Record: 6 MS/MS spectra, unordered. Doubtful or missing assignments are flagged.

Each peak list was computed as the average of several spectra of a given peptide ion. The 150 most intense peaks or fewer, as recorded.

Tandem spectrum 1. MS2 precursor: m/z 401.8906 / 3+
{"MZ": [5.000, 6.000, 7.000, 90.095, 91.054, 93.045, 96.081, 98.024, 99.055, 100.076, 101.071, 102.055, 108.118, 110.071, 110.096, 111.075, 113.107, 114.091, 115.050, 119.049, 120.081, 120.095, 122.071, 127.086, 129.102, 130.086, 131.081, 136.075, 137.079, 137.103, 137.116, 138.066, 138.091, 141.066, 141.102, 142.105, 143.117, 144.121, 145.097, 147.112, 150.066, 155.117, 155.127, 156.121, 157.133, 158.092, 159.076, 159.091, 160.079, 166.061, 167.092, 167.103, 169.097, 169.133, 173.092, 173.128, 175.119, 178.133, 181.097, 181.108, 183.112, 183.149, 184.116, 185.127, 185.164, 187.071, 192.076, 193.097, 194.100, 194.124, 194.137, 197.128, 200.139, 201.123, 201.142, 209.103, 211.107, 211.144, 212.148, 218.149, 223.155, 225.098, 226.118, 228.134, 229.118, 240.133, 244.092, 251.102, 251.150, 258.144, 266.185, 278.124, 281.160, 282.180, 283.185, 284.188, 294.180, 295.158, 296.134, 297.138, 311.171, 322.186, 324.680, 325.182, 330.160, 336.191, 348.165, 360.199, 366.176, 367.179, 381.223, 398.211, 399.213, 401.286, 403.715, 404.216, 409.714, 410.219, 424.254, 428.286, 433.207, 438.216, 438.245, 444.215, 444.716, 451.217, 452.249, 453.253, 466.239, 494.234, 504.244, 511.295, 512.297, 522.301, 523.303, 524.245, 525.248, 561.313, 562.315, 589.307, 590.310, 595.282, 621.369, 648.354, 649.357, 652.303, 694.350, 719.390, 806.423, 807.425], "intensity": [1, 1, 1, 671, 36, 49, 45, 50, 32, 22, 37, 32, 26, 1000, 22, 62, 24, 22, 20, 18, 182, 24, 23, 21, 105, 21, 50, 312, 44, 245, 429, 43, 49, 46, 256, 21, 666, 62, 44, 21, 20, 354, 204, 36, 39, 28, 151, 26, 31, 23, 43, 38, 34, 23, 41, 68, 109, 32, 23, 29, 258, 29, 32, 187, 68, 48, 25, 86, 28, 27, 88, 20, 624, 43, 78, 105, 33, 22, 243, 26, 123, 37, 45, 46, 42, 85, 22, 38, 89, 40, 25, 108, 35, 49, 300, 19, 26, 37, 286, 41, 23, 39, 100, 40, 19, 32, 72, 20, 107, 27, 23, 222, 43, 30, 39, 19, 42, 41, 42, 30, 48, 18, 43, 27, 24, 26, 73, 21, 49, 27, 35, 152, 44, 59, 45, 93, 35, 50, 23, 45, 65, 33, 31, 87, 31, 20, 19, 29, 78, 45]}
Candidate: NIGISAHIDAGK(+8.01) [99%]
Matched peaks:
110.071 imm(H)
111.075 imm(H)+i
137.116 y1-H2O
155.127 y1
194.137 y2-H2O
200.139 a2
201.142 a2+i
211.107 b2-NH3
212.148 y2
228.134 b2
240.133 int. GIS-H2O
244.092 int. DAG
258.144 int. GIS
278.124 int. SAH-H2O
283.185 y3
284.188 y3+i
296.134 int. SAH
297.138 int. SAH+i
322.186 int. AHI
324.680 y6(2+)
325.182 y6(2+)+i
360.199 y7(2+)
366.176 int. HID
367.179 int. HID+i
398.211 y4
399.213 y4+i
511.295 y5
512.297 y5+i
648.354 y6
649.357 y6+i
719.390 y7

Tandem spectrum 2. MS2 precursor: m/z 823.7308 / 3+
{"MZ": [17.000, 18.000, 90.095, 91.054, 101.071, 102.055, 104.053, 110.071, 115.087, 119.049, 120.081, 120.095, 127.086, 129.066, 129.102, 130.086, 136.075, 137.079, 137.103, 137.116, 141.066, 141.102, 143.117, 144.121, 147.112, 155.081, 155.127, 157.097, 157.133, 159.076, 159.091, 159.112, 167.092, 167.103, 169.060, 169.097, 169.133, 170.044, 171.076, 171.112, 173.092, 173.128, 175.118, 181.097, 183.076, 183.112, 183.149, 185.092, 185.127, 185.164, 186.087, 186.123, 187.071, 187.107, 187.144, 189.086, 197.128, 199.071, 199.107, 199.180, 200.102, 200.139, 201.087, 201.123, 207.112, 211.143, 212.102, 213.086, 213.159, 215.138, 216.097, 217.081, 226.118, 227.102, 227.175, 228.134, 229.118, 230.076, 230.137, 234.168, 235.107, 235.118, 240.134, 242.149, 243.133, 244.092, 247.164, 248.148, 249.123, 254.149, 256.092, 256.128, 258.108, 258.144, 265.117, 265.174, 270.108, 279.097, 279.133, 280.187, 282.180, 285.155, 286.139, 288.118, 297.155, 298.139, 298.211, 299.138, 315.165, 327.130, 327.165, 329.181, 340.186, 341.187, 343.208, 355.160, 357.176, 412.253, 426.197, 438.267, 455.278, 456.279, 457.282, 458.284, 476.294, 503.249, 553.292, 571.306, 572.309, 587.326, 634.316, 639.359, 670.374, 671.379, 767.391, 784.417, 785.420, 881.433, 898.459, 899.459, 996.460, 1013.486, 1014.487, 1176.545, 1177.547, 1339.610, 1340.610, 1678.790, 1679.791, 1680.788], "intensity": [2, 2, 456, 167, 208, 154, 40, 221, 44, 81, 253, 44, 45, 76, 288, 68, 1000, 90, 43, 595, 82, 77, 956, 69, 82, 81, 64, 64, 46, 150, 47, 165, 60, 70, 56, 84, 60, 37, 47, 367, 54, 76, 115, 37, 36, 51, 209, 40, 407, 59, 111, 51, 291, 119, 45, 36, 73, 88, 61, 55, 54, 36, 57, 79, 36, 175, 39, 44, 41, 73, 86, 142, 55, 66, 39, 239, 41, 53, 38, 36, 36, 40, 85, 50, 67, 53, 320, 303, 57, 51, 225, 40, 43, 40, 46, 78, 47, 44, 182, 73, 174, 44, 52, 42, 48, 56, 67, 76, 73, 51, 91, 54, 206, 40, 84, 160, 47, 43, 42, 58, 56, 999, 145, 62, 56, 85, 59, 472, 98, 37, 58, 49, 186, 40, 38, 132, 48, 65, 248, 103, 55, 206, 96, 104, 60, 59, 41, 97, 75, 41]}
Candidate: AVGESVQK(+0.98)PLEYYDNNVN(+0.98)GTLR(+0.98) [35%]; or AVGESVQ(+0.98)K(+0.98)PLEYYDNNVNGTLR(+0.98) [15%]
Too few site-determining ions to place the modification firmly.
Matched peaks (best match):
101.071 imm(Q)
102.055 imm(E)
136.075 imm(Y)
137.079 imm(Y)+i
143.117 a2
144.121 a2+i
159.076 y1-NH3
171.112 b2
187.107 y3-NH3(2+)
200.139 a3
228.134 b3
286.139 int. VGE
297.155 int. SVQ-H2O
315.165 int. SVQ
329.181 a4
340.186 int. PLE
341.187 int. PLE+i
357.176 b4
426.197 b5-H2O
503.249 int. PLEY
1013.486 y17(2+)

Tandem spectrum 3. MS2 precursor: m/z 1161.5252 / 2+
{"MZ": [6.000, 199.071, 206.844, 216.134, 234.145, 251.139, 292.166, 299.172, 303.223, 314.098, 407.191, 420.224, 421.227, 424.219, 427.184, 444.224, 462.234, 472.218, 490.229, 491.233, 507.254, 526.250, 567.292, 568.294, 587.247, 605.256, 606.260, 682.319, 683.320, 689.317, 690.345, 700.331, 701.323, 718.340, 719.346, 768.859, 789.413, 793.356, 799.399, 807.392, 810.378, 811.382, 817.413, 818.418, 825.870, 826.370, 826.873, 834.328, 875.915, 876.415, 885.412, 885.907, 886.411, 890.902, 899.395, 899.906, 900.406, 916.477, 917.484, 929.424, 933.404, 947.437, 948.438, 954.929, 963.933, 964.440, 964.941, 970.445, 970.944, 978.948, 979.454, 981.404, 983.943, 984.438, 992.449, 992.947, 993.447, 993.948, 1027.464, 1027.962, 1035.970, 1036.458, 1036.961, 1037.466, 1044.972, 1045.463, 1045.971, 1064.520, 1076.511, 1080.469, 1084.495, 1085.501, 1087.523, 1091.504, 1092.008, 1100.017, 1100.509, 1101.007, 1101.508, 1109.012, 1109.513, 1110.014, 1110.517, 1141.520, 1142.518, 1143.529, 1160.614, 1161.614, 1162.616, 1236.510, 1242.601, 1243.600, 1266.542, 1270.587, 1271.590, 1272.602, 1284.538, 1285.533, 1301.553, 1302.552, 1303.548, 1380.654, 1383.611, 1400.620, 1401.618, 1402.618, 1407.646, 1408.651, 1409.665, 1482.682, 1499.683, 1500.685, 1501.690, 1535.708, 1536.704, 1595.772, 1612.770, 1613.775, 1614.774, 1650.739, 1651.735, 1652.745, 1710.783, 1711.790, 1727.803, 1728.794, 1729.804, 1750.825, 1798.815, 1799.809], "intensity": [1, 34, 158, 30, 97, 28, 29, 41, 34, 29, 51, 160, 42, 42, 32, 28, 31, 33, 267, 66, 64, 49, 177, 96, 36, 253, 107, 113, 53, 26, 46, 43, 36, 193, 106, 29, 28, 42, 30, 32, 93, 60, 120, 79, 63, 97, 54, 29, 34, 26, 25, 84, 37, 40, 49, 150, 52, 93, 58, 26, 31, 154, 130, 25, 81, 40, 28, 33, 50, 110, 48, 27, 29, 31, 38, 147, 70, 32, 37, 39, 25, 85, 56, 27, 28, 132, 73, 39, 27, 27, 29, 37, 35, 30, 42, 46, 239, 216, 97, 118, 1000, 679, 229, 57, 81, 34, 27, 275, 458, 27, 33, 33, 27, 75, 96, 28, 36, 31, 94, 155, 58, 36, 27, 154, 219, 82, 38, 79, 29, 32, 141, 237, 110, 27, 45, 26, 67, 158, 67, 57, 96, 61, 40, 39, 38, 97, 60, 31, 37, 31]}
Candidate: KYDM(+57.02)DLVVCGH(+57.02)HQDFWSK [90%]; or KYDM(+57.02)DLVVCGHH(+57.02)QDFWSK [5%]
Too few site-determining ions to place the modification firmly.
Matched peaks (best match):
216.134 y2-H2O
234.145 y2
292.166 b2
407.191 b3
420.224 y3
421.227 y3+i
567.292 y4
568.294 y4+i
682.319 y5
683.320 y5+i
793.356 y6-NH3
810.378 y6
811.382 y6+i
929.424 y7-H2O
947.437 y7
948.438 y7+i
1141.520 y8
1142.518 y8+i
1143.529 y8+2i
1301.553 y10
1400.620 y11
1401.618 y11+i
1402.618 y11+2i
1499.683 y12
1500.685 y12+i
1501.690 y12+2i
1612.770 y13
1710.783 y14-NH3
1711.790 y14-NH3+i
1727.803 y14

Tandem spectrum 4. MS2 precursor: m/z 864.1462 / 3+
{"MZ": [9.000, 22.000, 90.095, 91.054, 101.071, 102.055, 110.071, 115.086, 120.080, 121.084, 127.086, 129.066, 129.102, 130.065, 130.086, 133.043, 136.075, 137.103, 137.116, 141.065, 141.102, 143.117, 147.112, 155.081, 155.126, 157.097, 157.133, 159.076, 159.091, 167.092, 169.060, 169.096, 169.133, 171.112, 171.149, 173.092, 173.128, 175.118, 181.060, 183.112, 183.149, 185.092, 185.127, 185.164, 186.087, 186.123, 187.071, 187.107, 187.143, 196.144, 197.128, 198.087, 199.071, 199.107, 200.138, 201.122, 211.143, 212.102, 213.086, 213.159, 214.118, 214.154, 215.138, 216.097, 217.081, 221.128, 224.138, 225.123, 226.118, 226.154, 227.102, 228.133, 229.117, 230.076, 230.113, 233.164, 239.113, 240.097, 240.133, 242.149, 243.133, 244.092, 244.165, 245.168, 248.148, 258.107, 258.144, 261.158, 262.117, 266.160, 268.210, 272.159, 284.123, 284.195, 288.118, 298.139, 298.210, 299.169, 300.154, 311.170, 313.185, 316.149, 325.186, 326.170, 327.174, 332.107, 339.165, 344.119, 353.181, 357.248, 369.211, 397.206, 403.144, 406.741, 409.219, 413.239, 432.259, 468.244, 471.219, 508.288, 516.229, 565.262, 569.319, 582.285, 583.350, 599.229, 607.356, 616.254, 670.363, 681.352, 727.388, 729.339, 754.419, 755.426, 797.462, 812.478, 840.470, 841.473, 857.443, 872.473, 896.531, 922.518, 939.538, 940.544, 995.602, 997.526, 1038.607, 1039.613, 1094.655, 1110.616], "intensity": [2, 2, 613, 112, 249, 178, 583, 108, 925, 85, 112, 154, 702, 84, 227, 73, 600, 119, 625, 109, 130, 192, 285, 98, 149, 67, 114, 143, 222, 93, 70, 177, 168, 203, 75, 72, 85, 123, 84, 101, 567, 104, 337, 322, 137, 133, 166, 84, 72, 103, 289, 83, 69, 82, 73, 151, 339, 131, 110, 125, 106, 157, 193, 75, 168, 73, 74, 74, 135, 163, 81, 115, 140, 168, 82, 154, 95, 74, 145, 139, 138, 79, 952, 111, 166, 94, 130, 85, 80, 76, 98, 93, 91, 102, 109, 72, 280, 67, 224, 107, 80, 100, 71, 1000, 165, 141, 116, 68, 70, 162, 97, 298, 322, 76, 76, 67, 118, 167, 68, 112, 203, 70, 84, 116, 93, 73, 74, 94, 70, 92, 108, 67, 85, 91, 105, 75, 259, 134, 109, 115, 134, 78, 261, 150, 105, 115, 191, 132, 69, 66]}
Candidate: FIK(+43.01)HTGLVVPLDAANVDTDAIIPK [85%]
Matched peaks:
110.071 imm(H)
120.080 imm(F)
121.084 imm(F)+i
129.102 y1-H2O
130.086 y1-NH3
147.112 y1
226.154 y2-H2O
233.164 a2
244.165 y2
245.168 y2+i
258.107 int. DAA
261.158 b2
272.159 int. TGL
288.118 int. TDA
298.139 int. VDT-H2O
298.210 int. AII
300.154 int. LDA
316.149 int. VDT
326.170 int. PLD
327.174 int. PLD+i
332.107 int. DTD
357.248 y3
397.206 int. PLDA
403.144 int. DTDA
409.219 int. HTGL
413.239 int. DAII
432.259 b3
468.244 int. PLDAA
569.319 b4
582.285 int. PLDAAN
670.363 b5
727.388 b6
812.478 a7
840.470 b7
841.473 b7+i
872.473 y8
922.518 b8-NH3
939.538 b8
940.544 b8+i
1038.607 b9
1039.613 b9+i

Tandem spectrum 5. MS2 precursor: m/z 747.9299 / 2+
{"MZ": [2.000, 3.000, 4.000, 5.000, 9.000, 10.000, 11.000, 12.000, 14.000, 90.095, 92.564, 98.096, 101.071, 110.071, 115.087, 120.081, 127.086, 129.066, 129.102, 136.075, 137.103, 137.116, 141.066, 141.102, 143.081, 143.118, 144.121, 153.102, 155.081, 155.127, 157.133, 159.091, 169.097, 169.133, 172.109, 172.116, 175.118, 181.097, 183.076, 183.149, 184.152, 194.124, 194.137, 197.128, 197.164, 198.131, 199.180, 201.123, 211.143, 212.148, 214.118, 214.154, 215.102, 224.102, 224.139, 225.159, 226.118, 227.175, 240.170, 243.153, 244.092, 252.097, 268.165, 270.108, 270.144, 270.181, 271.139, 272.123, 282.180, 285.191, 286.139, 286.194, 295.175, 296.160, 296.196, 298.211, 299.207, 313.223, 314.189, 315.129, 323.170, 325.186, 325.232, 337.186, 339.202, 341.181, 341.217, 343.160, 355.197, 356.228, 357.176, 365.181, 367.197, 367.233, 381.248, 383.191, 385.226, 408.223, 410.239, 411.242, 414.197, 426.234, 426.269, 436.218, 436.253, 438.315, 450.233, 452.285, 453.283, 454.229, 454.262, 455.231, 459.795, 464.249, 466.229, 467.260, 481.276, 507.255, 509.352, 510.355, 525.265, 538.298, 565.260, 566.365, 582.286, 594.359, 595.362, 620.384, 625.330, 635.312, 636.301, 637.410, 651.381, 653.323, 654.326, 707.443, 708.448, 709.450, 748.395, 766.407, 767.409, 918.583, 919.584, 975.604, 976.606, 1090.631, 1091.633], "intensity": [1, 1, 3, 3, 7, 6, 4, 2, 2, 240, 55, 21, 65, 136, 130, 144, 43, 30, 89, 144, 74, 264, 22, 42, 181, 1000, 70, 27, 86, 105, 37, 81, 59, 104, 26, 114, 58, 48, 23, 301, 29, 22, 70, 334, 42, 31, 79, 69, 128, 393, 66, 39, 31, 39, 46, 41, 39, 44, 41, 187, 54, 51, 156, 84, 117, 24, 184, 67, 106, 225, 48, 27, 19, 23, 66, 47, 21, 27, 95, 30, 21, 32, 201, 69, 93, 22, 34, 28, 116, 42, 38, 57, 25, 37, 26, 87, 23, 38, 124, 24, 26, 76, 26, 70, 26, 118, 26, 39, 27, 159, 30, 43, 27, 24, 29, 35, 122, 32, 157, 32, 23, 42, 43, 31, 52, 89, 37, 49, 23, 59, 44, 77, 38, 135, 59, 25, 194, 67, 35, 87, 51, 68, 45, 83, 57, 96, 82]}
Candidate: AVAAVN(+0.98)GPIAQALIGK(+0.98) [55%]; or AVAAVNGPIAQ(+0.98)ALIGK(+0.98) [5%]
Too few site-determining ions to place the modification firmly.
Matched peaks (best match):
101.071 imm(Q)
143.118 a2
144.121 a2+i
153.102 b2-H2O
214.154 a3
224.139 b3-H2O
295.175 b4-H2O

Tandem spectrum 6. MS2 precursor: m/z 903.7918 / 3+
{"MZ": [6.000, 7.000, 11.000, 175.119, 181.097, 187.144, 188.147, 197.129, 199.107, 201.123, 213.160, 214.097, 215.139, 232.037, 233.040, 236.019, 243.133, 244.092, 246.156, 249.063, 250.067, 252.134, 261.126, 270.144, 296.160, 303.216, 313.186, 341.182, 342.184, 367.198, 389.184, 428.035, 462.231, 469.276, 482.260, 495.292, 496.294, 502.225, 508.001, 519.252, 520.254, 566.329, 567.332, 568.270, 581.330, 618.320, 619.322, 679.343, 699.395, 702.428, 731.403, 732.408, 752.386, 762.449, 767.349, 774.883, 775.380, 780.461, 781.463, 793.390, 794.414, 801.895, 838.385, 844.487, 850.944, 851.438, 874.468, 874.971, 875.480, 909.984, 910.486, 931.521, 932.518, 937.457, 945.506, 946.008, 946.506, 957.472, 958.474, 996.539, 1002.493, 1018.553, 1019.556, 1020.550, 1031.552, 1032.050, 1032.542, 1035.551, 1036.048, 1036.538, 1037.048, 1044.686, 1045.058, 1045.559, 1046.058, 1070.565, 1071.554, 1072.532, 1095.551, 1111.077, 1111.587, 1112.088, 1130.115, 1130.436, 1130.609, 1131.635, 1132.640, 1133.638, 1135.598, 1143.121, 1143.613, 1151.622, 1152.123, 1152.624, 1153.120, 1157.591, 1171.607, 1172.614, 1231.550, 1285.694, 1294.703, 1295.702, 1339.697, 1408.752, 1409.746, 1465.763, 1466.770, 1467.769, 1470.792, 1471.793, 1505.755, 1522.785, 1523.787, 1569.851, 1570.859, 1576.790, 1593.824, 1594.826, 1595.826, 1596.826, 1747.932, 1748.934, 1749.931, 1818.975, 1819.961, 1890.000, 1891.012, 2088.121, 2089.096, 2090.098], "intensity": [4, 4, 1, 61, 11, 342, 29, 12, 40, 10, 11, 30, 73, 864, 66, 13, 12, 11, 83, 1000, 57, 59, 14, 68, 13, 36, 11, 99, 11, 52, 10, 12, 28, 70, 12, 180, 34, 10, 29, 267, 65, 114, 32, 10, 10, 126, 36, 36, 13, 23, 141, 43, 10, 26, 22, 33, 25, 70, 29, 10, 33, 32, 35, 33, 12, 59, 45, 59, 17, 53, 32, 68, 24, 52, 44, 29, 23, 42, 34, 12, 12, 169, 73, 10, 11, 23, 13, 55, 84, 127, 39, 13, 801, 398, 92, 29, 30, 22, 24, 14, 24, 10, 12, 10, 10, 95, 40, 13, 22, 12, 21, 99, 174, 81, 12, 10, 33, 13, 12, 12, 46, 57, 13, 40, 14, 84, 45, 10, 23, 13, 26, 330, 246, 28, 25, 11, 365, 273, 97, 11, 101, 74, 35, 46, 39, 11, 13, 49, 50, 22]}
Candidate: AAPNT(+79.97)IPTAAKAGGNYLSSLLVGSEAR [90%]; or AAPNTIPT(+79.97)AAKAGGNYLSSLLVGSEAR [5%]
Too few site-determining ions to place the modification firmly.
Matched peaks (best match):
175.119 y1
246.156 y2
252.134 int. PTA-H2O
270.144 int. PTA
341.182 int. PTAA
342.184 int. PTAA+i
462.231 y4
469.276 int. PTAAK
502.225 y5-NH3
519.252 y5
520.254 y5+i
618.320 y6
619.322 y6+i
731.403 y7
732.408 y7+i
844.487 y8
931.521 y9
932.518 y9+i
1018.553 y10
1019.556 y10+i
1020.550 y10+2i
1031.552 y21(2+)
1032.050 y21(2+)+i
1032.542 y21(2+)+2i
1131.635 y11
1132.640 y11+i
1133.638 y11+2i
1294.703 y12
1295.702 y12+i
1408.752 y13
1409.746 y13+i
1465.763 y14
1466.770 y14+i
1467.769 y14+2i
1505.755 y15-NH3
1522.785 y15
1523.787 y15+i
1576.790 y16-NH3
1593.824 y16
1594.826 y16+i
1595.826 y16+2i
1596.826 y16+3i

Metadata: The biological material was derived from Escherichia coli. The method of fragmentation was HCD.